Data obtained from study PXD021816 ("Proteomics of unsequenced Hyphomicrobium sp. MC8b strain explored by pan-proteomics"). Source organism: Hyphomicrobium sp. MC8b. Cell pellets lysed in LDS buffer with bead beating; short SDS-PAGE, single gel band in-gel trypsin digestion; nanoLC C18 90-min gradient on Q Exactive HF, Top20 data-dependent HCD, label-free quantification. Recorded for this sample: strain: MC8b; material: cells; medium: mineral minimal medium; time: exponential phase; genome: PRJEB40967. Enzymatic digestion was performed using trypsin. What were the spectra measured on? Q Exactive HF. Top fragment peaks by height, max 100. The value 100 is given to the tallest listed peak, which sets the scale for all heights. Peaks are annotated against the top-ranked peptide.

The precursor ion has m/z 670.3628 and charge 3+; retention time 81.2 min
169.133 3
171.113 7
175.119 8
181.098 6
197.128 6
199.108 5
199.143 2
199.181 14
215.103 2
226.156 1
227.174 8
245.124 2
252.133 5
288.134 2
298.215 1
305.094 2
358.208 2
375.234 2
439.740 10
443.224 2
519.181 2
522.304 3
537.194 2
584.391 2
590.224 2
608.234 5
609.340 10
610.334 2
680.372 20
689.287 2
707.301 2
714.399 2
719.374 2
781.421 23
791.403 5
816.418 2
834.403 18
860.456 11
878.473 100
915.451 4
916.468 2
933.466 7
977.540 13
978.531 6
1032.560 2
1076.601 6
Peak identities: no ion series assigned
What it could be: unknown